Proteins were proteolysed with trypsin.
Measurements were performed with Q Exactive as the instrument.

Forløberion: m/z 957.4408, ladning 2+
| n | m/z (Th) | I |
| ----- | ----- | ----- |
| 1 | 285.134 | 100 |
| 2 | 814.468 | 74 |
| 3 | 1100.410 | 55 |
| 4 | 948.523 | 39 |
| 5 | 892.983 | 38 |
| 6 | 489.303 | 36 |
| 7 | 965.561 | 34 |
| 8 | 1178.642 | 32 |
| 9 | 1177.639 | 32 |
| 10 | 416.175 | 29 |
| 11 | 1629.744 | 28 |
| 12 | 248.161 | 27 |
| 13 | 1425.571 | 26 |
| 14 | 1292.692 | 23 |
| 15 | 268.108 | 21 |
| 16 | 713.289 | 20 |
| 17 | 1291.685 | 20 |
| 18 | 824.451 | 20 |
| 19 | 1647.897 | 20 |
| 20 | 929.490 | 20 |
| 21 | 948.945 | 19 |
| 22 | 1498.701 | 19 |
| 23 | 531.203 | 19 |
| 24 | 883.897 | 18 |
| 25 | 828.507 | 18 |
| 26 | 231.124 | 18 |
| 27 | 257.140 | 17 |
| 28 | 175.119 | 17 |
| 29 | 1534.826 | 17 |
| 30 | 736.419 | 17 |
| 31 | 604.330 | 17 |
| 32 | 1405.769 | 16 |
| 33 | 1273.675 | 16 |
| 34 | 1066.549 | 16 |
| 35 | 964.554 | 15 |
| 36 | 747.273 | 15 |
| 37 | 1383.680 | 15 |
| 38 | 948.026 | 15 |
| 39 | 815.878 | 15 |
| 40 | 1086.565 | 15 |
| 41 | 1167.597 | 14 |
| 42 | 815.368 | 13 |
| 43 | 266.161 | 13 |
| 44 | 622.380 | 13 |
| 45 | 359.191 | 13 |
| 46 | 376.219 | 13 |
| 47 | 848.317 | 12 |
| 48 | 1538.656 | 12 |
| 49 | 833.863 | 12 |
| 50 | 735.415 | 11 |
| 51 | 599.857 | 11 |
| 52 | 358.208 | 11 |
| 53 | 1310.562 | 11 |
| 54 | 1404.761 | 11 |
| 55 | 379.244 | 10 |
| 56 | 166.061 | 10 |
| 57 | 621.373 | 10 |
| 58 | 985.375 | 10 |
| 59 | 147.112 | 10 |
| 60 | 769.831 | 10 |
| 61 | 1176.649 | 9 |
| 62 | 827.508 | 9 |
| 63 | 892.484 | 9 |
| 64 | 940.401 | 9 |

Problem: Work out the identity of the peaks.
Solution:
147.112 y1+ +K
248.161 y2+ +T
376.219 y3+ +Q
489.303 y4+ +L
604.330 y5+ +D
814.468 y7+ +PI
929.490 y8+ +D
1066.549 y9+ +H
1167.597 y10+ +T
1383.680 y12+ +SE
1498.701 y13+ +D
1629.744 y14+ +M
815.368 y14++
883.897 y15++ +H
285.134 b2+ +FH
416.175 b3+ +M
531.203 b4+ +D
747.273 b6+ +SE
848.317 b7+ +T
985.375 b8+ +H
1100.410 b9+ +D
1310.562 b11+ +PI
1425.571 b12+ +D
713.289 b12++
1538.656 b13+ +L
769.831 b13++
833.863 b14++ +Q
358.208 y3-H2O+
359.191 y3-NH3+
257.140 a2+

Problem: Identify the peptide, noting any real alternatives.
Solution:
1. FHMDSETHDPIDLQTK, probability 99%
Probably co-isolated: KHLEINPDHPIVETLR/2 at m/z 956.02, with y1+ 175.119, b2+ 266.161, b3+ 379.244, b5+ 621.373, b6+ 735.415, y8+ 964.554